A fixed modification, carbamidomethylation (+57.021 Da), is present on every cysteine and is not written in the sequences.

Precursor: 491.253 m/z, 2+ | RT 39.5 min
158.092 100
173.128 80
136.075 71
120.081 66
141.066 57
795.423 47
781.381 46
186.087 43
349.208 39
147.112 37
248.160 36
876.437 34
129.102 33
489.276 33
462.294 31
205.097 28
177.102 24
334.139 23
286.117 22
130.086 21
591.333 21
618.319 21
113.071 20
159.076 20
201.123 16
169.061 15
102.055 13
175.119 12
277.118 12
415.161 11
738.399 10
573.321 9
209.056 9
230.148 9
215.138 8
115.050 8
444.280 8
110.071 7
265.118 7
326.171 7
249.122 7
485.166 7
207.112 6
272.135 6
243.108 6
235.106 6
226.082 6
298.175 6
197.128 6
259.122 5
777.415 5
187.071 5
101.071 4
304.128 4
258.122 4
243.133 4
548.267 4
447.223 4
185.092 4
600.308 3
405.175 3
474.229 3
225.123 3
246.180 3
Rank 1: NAGFELTTK at M+1 0.90; else SLYESLNR 0.05
Modified residues: none | Molecular formula: C43H69N11O15 | Explained intensity: 55% | Order taken from the database: N1-A2
Assigned peaks (first sequence):
- 147.11: y1
- 248.16: y2
- 349.21: y3
- 462.29: y4
- 591.33: y5
- 738.40: y6
- 795.42: y7
- 186.09: b2
- 243.11: b3
- 129.10: y1-18
- 130.09: y1-17
- 230.15: y2-18
- 444.28: y4-18
- 573.32: y5-18
- 777.42: y7-18
- 169.06: b2-17
- 226.08: b3-17
- 158.09: a2
- 177.10: int GF-28
- 197.13: int LT-18
- 205.10: int GF
- 215.14: int LT
- 225.12: int EL-18
- 243.13: int EL
- 249.12: int FE-28
- 277.12: int FE
- 334.14: int GFE
- 405.18: int AGFE
- 447.22: int GFEL
- 102.06: imm E
- 120.08: imm F

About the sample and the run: Sample conditions: material: cell pellet. The peptides come from proteins digested with trypsin. Source instrument: Q Exactive.